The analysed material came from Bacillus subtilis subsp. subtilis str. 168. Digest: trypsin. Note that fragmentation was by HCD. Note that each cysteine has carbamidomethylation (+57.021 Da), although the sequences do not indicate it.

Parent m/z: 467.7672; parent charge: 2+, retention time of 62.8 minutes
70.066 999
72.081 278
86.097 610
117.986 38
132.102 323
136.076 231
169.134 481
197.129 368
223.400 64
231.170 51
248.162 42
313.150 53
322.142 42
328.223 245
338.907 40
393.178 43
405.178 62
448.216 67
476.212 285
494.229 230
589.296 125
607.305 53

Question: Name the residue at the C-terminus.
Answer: The residue is leucine or isoleucine (L/I).

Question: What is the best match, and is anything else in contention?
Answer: TGYTAIPVL
Reliability: almost certain, 99%

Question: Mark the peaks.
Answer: 70.066 = imm(P), 86.097 = imm(L/I), 169.134 = internal PV-CO, 197.129 = internal PV, 132.102 = y1, 476.212 = b5-H2O, 72.081 = imm(V), 328.223 = y3, 136.076 = imm(Y), 494.229 = b5, 589.296 = b6-H2O, 405.178 = b4-H2O, 607.305 = b6, 231.170 = y2, 393.178 = internal GYTA, 322.142 = b3